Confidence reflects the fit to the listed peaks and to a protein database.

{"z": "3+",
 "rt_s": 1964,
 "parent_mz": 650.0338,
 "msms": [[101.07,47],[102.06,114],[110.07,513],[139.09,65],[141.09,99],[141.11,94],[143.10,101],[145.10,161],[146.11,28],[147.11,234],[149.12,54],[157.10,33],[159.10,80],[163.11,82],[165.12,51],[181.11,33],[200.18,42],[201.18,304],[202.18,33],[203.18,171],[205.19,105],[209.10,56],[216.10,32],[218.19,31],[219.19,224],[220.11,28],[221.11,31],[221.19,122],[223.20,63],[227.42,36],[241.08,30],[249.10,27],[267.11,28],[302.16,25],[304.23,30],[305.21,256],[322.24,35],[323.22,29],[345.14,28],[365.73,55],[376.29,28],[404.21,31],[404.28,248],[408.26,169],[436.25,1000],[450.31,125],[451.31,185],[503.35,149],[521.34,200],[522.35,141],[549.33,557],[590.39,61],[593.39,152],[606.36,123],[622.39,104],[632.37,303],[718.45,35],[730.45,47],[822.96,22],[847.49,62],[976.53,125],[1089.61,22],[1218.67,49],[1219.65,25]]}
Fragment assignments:
451.31,y1 +K(itraq8)
522.35,y2 +A
593.39,y3 +A
730.45,y4 +H
365.73,y4^2
404.28,b1 +(itraq8)-V
503.35,b2 +V
590.39,b3 +S
718.45,b4 +Q
847.49,b5 +E
976.53,b6 +E
1089.61,b7 +I
1218.67,b8 +E
376.29,a1
345.14,int(SQE)
101.07,Q immonium
102.06,E immonium
110.07,H immonium
Peptide call: (itraq8)-VVSQEEIEHAAK(itraq8)
P(correct): 99%
Mods: an iTRAQ 8-plex tag on the N-terminus and an iTRAQ 8-plex tag on K12; Elemental formula: C71[13C]14H142N22[15N]2O27; Explained intensity: 27%; Cleavages seen: 11 of 11; Observed mass: 1947.080 Da; Residues the ladder does not order: none

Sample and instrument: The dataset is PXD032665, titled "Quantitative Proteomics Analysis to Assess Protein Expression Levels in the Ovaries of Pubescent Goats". Sample source (organism): Capra hircus. Sample details: strain: Anhui white goat; material: ovary; itraq mix: prepubertal and pubertal ovaries. Digestion protease: trypsin. MS instrument: Q Exactive HF.